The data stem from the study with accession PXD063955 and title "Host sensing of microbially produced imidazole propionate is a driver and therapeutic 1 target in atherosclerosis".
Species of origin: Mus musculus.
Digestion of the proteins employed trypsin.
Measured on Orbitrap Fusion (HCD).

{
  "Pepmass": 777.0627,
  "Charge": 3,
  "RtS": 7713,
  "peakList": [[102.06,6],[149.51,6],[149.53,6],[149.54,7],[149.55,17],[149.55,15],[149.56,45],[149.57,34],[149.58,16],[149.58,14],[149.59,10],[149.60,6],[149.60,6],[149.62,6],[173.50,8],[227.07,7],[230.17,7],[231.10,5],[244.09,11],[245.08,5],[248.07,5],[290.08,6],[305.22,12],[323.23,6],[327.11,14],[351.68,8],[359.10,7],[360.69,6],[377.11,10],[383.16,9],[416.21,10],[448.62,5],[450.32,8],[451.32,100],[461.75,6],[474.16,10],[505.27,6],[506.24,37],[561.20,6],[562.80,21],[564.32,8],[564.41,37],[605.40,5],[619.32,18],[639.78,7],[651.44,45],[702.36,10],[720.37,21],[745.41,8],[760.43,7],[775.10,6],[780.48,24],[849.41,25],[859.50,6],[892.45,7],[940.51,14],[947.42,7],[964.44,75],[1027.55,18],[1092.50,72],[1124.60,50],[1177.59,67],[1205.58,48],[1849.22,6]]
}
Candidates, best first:
#1 RYADLTEDQLPSC[Carbamidomethyl]ESLK[TMTpro] (0.99)
Calculated monoisotopic mass: 2328.1592 Da
Intensity explained: 72%
Bond coverage: 13 of 16
Source protein: Phosphoglycerate mutase 1 (Pgam1, Q9DBJ1)
Species: Mus musculus
Order not shown by the fragments: R1-D4
Fragment matches: 102.06 imm. E | 227.07 internal-ED-18 | 231.10 internal-TE | 244.09 internal-DQ | 245.08 internal-ED | 248.07 internal-SC[Carbamidomethyl] | 290.08 internal-C[Carbamidomethyl]E | 305.22 tag ion | 351.68 b6-18(2+) | 359.10 internal-SC[Carbamidomethyl]E-18 | 360.69 b6(2+) | 377.11 internal-SC[Carbamidomethyl]E | 416.21 b7-18(2+) | 451.32 y1 | 461.75 y5-18(2+) | 474.16 internal-PSC[Carbamidomethyl]E | 505.27 y6-18(2+) | 506.24 b4 | 561.20 internal-PSC[Carbamidomethyl]ES | 562.80 y7(2+) | 564.41 y2 | 619.32 b5 | 651.44 y3 | 702.36 b6-18 | 720.37 b6 | 780.48 y4 | 849.41 b7 | 940.51 y5 | 964.44 b8 | 1027.55 y6 | 1092.50 b9 | 1124.60 y7 | 1177.59 a10 | 1205.58 b10